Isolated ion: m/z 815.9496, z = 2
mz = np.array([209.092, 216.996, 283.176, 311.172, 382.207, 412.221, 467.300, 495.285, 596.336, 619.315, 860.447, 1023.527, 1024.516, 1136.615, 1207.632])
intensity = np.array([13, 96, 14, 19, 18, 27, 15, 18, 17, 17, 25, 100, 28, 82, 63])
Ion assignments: 619.315 y(6); 860.447 y(8) +QL; 1023.527 y(9) +Y; 1136.615 y(10) +I; 1207.632 y(11) +A; 495.285 b(6); 311.172 internal-GGPV
Top hit: LGGPVAIYQLSNTAAR, probability 90%
PTMs: none
Elemental formula: C72H119N21O22
Calculated mass: 1629.8839 Da
Explained intensity: 59%
Bonds covered: 5 of 15
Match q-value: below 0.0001
Organism: Streptococcus mutans
Measured neutral mass: 1629.885 Da

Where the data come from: The biological material was derived from Streptococcus mutans serotype C. Sample details: material: cytoplasmic membrane; medium: Terleckyj defined medium; genotype: sfp deletion. Cleaved with trypsin. Analysis was carried out on Q Exactive HF.